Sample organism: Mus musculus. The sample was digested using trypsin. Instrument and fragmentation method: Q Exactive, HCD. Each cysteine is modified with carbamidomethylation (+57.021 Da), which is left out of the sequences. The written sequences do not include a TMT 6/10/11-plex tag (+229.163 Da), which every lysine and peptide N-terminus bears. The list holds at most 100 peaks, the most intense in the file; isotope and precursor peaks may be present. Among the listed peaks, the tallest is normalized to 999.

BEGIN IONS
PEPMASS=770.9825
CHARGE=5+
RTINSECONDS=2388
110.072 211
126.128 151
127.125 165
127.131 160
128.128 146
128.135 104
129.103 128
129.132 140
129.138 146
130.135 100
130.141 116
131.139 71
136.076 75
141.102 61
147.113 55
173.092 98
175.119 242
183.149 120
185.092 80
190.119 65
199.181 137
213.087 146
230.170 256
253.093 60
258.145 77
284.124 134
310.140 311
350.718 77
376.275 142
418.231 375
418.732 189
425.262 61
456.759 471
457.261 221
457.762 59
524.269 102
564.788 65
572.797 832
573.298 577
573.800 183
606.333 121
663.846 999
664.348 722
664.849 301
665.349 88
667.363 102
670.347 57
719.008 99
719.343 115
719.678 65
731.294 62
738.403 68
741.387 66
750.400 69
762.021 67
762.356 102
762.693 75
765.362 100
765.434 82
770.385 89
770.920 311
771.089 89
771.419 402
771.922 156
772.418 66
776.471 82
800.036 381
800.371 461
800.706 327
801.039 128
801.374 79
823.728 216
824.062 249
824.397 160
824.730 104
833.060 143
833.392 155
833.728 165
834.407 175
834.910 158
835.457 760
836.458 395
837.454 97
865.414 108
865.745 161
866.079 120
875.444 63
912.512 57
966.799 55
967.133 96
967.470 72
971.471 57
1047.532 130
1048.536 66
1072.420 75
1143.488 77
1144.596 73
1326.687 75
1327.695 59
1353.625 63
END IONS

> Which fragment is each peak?
175.119: y1 +R, 425.262: y3 +HL, 667.363: y5 +NQ, 738.403: y6 +A, 835.457: y7 +P, 418.231: y7^2, 1047.532: y9 +PD, 524.269: y9^2, 1144.596: y10 +P, 572.797: y10^2, 350.718: b4^2, 912.512: b6 +PD, 456.759: b6^2, 606.333: b9^2 +GLE, 1326.687: b10 +D, 663.846: b10^2, 834.407: b13^2 +PED, 719.008: b17^3, 762.021: b18^3 +E, 800.036: b19^3 +N, 833.060: b20^3 +V, 865.414: b21^3 +P, 185.092: int. PD-CO, 213.087: int. PD, 284.124: int. DPA, 310.140: int. PPD, 110.072: imm H, 230.170: cleaved tag, 126.128: reporter, 127.125: reporter, 127.131: reporter, 128.128: reporter, 128.135: reporter, 129.132: reporter, 129.138: reporter, 130.135: reporter, 130.141: reporter, 131.139: reporter, 418.732: y7^2 isotope, 457.261: b6^2 isotope, 457.762: b6^2 2nd isotope, 573.298: y10^2 isotope, 573.800: y10^2 2nd isotope, 664.348: b10^2 isotope, 664.849: b10^2 2nd isotope, 665.349: b10^2 3rd isotope, 719.343: b17^3 isotope, 719.678: b17^3 2nd isotope, 762.356: b18^3 isotope, 762.693: b18^3 2nd isotope, 800.371: b19^3 isotope, 800.706: b19^3 2nd isotope, 801.039: b19^3 3rd isotope, 833.392: b20^3 isotope, 833.728: b20^3 2nd isotope, 834.910: b13^2 isotope, 836.458: y7 isotope, 837.454: y7 2nd isotope, 865.745: b21^3 isotope, 866.079: b21^3 2nd isotope, 1048.536: y9 isotope, 1327.695: b10 isotope

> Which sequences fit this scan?
  NLSRPDGLEDPEDSREDENVPIPPDPANQHLR 0.99

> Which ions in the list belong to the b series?
b4, b6, b9, b10, b13, b17, b18, b19, b20 and b21.